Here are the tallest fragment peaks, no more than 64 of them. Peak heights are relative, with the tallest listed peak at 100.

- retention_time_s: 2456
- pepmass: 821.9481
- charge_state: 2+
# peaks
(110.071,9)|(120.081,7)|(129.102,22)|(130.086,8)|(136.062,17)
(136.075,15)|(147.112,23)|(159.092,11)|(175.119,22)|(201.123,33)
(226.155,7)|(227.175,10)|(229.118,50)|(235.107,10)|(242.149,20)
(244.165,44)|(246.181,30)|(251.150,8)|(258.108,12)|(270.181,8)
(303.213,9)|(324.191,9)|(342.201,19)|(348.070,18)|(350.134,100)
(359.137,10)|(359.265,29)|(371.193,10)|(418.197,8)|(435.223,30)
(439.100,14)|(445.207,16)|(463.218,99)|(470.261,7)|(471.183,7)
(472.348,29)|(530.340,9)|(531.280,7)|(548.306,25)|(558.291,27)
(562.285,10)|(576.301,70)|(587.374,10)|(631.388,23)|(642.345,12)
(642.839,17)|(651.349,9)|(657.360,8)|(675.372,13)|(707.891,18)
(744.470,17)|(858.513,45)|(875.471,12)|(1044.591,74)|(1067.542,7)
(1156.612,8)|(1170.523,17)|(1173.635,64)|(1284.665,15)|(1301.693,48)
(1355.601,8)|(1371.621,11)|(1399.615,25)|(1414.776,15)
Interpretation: EVIQEWNLTNIKR (confidence 99%)
Modified residues: none | Monoisotopic mass: 1641.8839 Da | Precursor mass error: -1.3 ppm | Matched intensity: 39% | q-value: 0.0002 | Protein match: Talin-1 (TLN1, Q9Y490) | Location: 346-358 | Stretches of unproven order: E1-V2, N10-I11
Marked peaks: 159.092 = W immonium, 175.119 = y1, 201.123 = a2, 229.118 = b2, 303.213 = y2, 324.191 = b3-H2O, 342.201 = b3, 371.193 = internal IQE, 470.261 = b4, 530.340 = y4, 631.388 = y5, 642.345 = y10-H2O²⁺, 642.839 = y10-NH3²⁺, 651.349 = y10²⁺, 707.891 = y11²⁺, 744.470 = y6, 858.513 = y7, 1044.591 = y8, 1156.612 = y9-NH3, 1173.635 = y9, 1284.665 = y10-NH3, 1301.693 = y10, 1414.776 = y11

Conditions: Sample origin: Homo sapiens. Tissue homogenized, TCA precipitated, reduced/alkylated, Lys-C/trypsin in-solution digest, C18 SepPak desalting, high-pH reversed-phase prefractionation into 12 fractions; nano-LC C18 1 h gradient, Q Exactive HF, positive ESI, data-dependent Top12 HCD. Conditions of this sample: material: right atrium biopsy; clinical group: mitral valve regurgitation; fraction: 9. The peptides come from proteins digested with trypsin. The fragmentation method was HCD.